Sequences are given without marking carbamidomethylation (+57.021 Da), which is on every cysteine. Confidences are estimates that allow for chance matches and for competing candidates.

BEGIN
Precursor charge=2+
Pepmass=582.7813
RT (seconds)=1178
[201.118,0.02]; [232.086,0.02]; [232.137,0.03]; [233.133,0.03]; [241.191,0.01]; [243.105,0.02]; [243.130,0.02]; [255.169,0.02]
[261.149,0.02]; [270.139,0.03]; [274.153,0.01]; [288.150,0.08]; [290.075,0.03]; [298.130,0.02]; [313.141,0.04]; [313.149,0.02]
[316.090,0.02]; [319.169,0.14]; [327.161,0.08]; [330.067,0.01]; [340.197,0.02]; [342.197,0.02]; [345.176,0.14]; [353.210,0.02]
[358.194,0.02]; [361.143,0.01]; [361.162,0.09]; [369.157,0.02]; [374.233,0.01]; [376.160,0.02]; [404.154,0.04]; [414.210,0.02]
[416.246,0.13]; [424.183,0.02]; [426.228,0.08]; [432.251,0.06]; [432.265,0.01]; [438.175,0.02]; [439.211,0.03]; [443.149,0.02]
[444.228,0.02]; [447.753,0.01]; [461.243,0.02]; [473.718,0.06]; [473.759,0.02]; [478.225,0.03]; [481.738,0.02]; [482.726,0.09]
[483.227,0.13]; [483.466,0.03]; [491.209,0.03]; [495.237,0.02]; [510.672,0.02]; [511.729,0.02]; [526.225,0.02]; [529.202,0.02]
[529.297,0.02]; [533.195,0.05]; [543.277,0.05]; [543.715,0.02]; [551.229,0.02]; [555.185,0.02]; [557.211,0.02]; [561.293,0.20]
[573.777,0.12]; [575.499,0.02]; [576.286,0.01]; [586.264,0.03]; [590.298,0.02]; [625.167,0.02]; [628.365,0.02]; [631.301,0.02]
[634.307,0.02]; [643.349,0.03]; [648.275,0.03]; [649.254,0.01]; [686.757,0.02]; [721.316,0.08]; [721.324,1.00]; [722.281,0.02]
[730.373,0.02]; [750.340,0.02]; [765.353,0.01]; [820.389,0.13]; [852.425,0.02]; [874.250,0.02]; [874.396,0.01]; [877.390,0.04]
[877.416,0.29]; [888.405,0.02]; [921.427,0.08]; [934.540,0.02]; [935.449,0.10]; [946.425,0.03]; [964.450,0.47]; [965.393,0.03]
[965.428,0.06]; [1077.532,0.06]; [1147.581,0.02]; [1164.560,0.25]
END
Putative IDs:
#1 SLSGVCEISGR	very strong
Calculated mass: 1163.5605 Da | Precursor mass error: -10.7 ppm | Explained intensity: 65% | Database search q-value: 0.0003 | Protein's organism: Homo sapiens | Observed mass: 1163.548 Da | Termini: one end was not made by the enzyme
Peak labels:
- 721.324: y6
- 964.450: y9
- 877.416: y8
- 1164.560: parent
- 561.293: y5
- 345.176: b4
- 319.169: y3
- 820.389: y7
- 573.777: parent-18(2+)
- 361.162: y6(2+)
- 482.726: y9(2+)
- 426.228: b5-18
- 327.161: b4-18
- 288.150: b3
- 432.251: y4
- 1077.532: y10
- 473.718: y9-18(2+)
- 543.277: y5-18
- 404.154: SGVC internal
- 270.139: b3-18
- 586.264: b6-18
- 946.425: y9-18
- 439.211: y8(2+)
- 232.137: y2
- 201.118: b2
- 243.130: EI internal

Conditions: Protein cleavage by trypsin.